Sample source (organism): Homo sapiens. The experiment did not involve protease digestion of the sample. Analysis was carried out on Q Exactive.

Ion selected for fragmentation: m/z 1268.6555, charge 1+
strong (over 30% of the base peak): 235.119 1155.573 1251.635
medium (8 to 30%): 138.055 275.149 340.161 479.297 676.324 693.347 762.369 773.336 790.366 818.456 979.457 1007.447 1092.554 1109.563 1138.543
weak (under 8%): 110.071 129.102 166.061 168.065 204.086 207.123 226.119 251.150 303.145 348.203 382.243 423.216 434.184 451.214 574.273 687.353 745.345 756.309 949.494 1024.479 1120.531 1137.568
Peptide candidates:
  RYMPQNPHII (99%)
PTMs: none; Molecular formula: C57H89N17O14S; Bond coverage: 7 of 9; From protein: Histone-binding protein RBBP7 (RBBP7, Q16576); Species: Homo sapiens; Residues whose order the peaks leave open: R1-Y2, P4-Q5
Identified fragments: y3 = 382.243, y4 = 479.297, y7 = 818.456, y8 = 949.494, b3 = 451.214, b5 = 676.324, b6 = 790.366, b8 = 1024.479, b9 = 1137.568, b6-NH3 = 773.336, b8-NH3 = 1007.447, b9-NH3 = 1120.531, a3 = 423.216, a6 = 762.369, a9 = 1109.563, precursor-NH3 = 1251.635, PH-CO internal = 207.123, PQ internal = 226.119, PH internal = 235.119, HI internal = 251.150, PQN internal = 340.161, PHI internal = 348.203, PQNPH internal = 574.273, PQNPHI internal = 687.353, imm H = 110.071